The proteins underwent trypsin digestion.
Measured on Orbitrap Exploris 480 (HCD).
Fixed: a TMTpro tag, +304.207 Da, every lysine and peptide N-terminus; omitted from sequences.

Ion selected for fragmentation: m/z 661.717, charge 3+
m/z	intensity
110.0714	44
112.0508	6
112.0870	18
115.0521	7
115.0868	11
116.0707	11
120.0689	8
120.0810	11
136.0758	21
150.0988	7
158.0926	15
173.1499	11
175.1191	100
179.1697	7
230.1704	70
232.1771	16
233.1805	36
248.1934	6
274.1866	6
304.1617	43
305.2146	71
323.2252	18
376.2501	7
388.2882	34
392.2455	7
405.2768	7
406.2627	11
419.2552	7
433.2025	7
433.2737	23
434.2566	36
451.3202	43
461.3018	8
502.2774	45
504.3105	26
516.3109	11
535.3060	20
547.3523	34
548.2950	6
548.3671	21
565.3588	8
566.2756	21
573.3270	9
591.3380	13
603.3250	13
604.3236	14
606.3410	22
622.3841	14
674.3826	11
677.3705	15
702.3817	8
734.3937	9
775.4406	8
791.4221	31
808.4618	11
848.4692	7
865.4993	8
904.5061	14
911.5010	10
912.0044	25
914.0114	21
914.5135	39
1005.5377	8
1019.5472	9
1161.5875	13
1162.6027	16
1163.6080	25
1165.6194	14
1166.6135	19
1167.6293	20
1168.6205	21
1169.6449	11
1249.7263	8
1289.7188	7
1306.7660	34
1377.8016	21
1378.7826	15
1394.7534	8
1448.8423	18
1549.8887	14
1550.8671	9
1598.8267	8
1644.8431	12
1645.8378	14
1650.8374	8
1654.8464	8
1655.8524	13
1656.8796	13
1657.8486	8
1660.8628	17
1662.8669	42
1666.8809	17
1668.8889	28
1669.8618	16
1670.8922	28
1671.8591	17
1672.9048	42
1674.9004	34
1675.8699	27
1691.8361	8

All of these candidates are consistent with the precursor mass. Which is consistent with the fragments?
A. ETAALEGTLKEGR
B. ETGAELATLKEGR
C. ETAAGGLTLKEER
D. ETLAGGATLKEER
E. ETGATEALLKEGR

Option C: ETAAGGLTLKEER. b and y ions that find a matching peak: 11 for A, 7 for B, 18 for C, 11 for D and 6 for E.

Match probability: 0.99
Assignments: Imm-R-NH3 = 112.0870 | y(1)-NH3 = 158.0926 | y(1) = 175.1191 | y(2) = 304.1617 | cleaved tag = 305.2146 | a(1) = 406.2627 | y(3) = 433.2025 | b(1) = 434.2566 | b(2) = 535.3060 | b(3) = 606.3410 | b(4) = 677.3705 | b(5) = 734.3937 | y(12)(2+) = 775.4406 | b(6) = 791.4221 | y(4)-NH3 = 848.4692 | y(4) = 865.4993 | b(7) = 904.5061 | b(8) = 1005.5377 | y(8) = 1249.7263 | y(9)-NH3 = 1289.7188 | y(9) = 1306.7660 | y(10) = 1377.8016 | y(11) = 1448.8423 | y(12) = 1549.8887